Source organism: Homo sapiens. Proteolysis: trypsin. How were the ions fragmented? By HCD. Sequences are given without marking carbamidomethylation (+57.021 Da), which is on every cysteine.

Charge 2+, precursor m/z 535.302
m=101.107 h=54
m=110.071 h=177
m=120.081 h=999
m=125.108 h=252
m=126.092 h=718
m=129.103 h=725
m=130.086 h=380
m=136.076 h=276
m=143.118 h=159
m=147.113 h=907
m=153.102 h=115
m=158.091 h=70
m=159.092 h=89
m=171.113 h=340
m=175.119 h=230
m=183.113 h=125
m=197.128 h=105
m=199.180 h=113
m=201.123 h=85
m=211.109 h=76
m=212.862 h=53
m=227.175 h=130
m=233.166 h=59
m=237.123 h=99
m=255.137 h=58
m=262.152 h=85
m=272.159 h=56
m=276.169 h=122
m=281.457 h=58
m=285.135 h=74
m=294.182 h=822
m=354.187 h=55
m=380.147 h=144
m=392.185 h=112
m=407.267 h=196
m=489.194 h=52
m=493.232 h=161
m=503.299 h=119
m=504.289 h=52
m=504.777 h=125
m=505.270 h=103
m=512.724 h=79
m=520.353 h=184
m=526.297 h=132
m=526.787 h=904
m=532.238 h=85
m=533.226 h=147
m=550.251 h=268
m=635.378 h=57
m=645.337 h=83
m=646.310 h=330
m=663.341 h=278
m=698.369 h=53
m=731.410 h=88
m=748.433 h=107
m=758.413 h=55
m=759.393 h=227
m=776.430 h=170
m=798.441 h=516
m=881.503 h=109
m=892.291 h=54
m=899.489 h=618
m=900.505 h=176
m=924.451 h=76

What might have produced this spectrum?
#1 (+42.01)-KTYDLLFK [99%]

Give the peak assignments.
immonium K 101.107
immonium F 120.081
y1-H2O 129.103
y1-NH3 130.086
immonium Y 136.076
a1 143.118
y1 147.113
b1 171.113
internal LL-CO 199.180
internal LL 227.175
b2-NH3 255.137
b2 272.159
y2-H2O 276.169
y2 294.182
internal TYD 380.147
internal YDL 392.185
y3 407.267
internal TYDL 493.232
internal YDLL 505.270
y4 520.353
p-H2O 2+ 526.297
p-NH3 2+ 526.787
b4-H2O 532.238
b4-NH3 533.226
b4 550.251
y5 635.378
b5-NH3 646.310
b5 663.341
b6-H2O 758.413
b6-NH3 759.393
y6 798.441
y7 899.489

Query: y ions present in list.
y1, y2, y3, y4, y5, y6 and y7.

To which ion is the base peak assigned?
That peak, m/z 120.081, is immonium F: the immonium ion of phenylalanine.